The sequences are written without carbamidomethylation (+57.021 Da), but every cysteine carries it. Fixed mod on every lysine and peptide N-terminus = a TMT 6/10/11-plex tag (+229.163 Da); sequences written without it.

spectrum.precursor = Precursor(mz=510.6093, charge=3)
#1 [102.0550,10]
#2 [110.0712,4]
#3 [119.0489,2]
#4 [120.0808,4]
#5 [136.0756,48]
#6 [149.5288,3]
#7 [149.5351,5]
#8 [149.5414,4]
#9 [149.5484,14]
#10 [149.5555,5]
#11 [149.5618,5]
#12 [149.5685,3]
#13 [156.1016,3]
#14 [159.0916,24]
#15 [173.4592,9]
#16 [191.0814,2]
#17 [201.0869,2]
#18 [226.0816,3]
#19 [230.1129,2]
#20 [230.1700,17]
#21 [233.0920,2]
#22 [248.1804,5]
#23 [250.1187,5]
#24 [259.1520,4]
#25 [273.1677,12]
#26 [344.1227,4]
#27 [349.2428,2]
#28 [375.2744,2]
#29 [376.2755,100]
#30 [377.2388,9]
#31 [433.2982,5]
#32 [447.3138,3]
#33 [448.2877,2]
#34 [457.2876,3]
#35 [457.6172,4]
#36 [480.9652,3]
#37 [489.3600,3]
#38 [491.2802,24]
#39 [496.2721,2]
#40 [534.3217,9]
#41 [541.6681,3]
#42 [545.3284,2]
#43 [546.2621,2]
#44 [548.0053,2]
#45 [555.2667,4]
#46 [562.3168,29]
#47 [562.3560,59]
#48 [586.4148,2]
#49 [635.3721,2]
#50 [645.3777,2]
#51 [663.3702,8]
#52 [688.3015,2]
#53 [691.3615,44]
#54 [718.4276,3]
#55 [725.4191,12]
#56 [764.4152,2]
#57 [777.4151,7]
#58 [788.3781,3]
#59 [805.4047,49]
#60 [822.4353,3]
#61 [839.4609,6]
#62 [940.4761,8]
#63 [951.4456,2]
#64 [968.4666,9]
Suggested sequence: FNAENYWK
Probability: 99%
Formula: C67[13C]8H106N14[15N]2O18
Monoisotopic mass: 1528.8080 Da
Share of listed intensity explained: 77%
Backbone bonds with an ion: 7 of 7
From protein: Aldehyde oxidase (AOX1, Q06278)
Residues: 996-1003
Explained peaks:
immonium E 102.0550
immonium F 120.0808
immonium Y 136.0756
immonium W 159.0916
int. AE 201.0869
tag ion 230.1700
y2-NH3++ 273.1677
a1 349.2428
y1 376.2755
b1 377.2388
b2 491.2802
a3 534.3217
y2-NH3 545.3284
b3 562.3168
y2 562.3560
a4 663.3702
b4 691.3615
y3 725.4191
b5-NH3 788.3781
b5 805.4047
y4-NH3 822.4353
y4 839.4609
a6 940.4761
b6-NH3 951.4456
b6 968.4666

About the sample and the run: Origin (species): Homo sapiens. Sperm proteins digested with trypsin; label-free LC-MS/MS proteomics and analysis of lysine modifications (trimethyl, butyryl, propionyl, malonyl). Sample conditions: material: sperm from semen; clinical group: normal. Proteolysis: trypsin. Which instrument and fragmentation? Orbitrap Fusion and HCD.